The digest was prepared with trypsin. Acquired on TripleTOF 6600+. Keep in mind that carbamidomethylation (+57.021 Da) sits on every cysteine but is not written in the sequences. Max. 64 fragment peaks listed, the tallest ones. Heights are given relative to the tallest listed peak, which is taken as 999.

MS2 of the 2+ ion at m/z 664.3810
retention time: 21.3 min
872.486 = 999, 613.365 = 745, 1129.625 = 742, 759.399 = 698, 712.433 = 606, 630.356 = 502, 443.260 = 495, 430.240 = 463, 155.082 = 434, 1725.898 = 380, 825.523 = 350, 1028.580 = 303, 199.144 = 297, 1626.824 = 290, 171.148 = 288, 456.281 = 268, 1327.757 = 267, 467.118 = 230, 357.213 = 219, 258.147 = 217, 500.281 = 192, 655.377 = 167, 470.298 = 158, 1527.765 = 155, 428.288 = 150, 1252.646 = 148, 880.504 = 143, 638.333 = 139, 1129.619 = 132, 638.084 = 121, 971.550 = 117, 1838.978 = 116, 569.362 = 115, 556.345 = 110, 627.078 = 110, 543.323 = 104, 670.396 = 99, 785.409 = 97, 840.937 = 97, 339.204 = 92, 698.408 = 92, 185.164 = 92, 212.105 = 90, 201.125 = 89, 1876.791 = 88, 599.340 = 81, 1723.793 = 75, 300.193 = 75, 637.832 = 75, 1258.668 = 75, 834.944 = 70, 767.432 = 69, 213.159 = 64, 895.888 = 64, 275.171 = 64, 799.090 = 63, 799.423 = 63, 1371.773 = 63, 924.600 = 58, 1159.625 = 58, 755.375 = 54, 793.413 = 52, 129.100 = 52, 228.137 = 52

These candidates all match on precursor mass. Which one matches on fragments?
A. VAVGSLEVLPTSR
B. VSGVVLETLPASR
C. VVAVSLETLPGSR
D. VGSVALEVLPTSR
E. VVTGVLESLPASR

Option E. b and y ions that find a matching peak: 0 for A, 2 for B, 8 for C, 0 for D and 14 for E.

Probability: 0.99
Assignments:
171.148	a(2)
199.144	b(2)
258.147	internal VTG
300.193	b(3)
339.204	b(4)-H2O
357.213	b(4)
428.288	a(5)
430.240	y(4)
456.281	b(5)
543.323	y(5)
569.362	b(6)
630.356	y(6)
655.377	prec-H2O++
698.408	b(7)
759.399	y(7)
767.432	b(8)-H2O
872.486	y(8)
971.550	y(9)
1028.580	y(10)
1129.619	y(11)
1327.757	prec